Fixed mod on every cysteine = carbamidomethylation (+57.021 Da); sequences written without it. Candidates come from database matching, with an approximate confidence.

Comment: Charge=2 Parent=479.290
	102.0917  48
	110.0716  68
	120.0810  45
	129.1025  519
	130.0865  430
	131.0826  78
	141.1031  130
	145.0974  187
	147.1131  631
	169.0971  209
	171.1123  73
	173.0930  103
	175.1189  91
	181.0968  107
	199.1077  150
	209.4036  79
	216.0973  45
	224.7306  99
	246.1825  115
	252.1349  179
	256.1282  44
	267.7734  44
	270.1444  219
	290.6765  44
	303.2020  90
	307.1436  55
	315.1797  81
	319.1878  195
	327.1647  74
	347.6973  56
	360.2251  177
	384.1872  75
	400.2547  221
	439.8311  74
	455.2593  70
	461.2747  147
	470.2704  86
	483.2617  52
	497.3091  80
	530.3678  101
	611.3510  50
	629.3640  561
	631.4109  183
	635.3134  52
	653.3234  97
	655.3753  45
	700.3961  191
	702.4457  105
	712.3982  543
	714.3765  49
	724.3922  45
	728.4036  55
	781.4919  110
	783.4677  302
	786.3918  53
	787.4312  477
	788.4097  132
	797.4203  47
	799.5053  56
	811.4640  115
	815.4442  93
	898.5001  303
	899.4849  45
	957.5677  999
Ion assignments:
m/z 147.1131: y1
m/z 712.3982: b7
m/z 129.1025: y1-H2O
m/z 130.0865: y1-NH3
m/z 461.2747: y4
m/z 246.1825: y2
m/z 811.4640: b8
m/z 497.3091: b5
m/z 347.6973: b7-H2O^2+
m/z 611.3510: int PKASQV
Proposed peptide: LSPKASQVK - low, 55%
Observed mass: 956.565 Da

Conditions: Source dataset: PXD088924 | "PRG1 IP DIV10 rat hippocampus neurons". Sample species: Rattus norvegicus. Sample details: material: primary hippocampal neurons, immunoprecipitate; time: 10 days in vitro. The digesting enzyme was trypsin. Instrument for these spectra: Q Exactive HF-X. Multiply charged fragments may be listed at their singly charged m/z, since the data were charge-deconvoluted.